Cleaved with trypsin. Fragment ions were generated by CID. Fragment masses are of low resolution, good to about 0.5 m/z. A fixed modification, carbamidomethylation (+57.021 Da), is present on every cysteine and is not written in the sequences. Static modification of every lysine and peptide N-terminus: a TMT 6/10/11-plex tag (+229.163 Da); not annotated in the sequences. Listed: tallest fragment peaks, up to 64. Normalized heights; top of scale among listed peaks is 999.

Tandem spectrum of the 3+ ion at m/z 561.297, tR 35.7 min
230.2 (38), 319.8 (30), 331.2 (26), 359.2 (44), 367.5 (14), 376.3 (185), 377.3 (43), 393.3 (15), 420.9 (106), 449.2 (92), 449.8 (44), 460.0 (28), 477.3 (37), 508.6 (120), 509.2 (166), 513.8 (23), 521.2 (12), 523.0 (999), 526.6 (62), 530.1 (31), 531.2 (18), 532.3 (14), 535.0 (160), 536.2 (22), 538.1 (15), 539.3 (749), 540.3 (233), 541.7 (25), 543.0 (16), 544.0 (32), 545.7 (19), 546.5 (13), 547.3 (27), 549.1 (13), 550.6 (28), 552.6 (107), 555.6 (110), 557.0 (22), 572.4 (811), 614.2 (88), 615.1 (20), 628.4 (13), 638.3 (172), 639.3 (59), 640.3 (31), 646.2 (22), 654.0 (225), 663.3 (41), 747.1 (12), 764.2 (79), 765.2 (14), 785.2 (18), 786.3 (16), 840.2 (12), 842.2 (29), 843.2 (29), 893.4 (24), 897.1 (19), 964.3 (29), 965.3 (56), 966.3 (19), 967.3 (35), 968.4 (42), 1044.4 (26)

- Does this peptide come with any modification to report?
  No, none.

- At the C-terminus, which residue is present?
  Lysine (K).

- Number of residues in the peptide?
  Length: 10 residues.

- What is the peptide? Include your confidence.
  {"HSCPEGFVYK": "very high"}

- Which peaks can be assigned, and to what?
  319.8 y3²⁺, 359.2 y1-NH3, 376.3 y1, 377.3 y1 isotope, 420.9 b5²⁺, 449.2 b6²⁺, 523.0 b7²⁺, 535.0 y7²⁺, 539.3 y2, 540.3 y2 isotope, 555.6 prec-H2O³⁺, 572.4 b8²⁺, 614.2 b3, 615.1 b3 isotope, 638.3 y3, 639.3 y3 isotope, 654.0 b9²⁺, 1044.4 b7

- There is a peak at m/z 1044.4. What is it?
  The m/z 1044.4 peak is b7, meaning the first 7 residues (HSCPEGF), charge 1+.

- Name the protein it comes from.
  Neuronal vesicle trafficking-associated protein 2 (Nsg2, P47759), residues 99 to 108.

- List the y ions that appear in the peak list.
  y1, y2, y3 and y7.

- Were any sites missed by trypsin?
  Missed cleavages: none.